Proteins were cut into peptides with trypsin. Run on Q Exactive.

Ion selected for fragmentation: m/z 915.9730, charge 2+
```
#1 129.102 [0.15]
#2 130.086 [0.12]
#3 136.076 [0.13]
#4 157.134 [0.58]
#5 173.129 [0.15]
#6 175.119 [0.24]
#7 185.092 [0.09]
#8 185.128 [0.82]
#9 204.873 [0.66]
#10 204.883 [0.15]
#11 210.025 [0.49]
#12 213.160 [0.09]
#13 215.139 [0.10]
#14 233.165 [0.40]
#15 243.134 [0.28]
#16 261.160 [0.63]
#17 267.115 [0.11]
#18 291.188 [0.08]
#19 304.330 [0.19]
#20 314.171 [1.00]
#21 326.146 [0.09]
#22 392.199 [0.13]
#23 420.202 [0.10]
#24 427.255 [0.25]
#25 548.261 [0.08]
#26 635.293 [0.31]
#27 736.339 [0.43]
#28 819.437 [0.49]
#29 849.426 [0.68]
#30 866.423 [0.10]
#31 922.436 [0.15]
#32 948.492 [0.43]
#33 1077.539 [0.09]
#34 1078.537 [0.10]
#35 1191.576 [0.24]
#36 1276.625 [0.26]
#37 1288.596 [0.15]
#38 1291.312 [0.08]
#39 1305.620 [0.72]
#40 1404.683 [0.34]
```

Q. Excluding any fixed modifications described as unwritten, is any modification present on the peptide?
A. No modifications to list.

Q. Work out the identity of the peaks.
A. 175.119 [y1], 420.202 [y4], 548.261 [y5], 635.293 [y6], 736.339 [y7], 849.426 [y8], 948.492 [y9], 1077.539 [y10], 1191.576 [y11], 1305.620 [y12], 1404.683 [y13], 185.128 [b2], 314.171 [b3], 427.255 [b4], 1288.596 [y12-NH3], 866.423 [b8-NH3], 157.134 [a2], 213.160 [LV internal], 215.139 [LT internal], 243.134 [LE internal], 1078.537 [y10 isotope]

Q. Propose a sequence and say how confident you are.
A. ALELVNNEVLTSQGGMR
Confidence in the match: very strong

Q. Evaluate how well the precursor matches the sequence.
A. Theoretical m/z = 915.9725, thus error = +0.5 ppm.

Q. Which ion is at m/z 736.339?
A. m/z 736.339 is assigned as y7, that is, the last 7 residues (TSQGGMR), charge 1+.

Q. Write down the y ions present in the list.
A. y1, y4, y5, y6, y7, y8, y9, y10, y11, y12 and y13.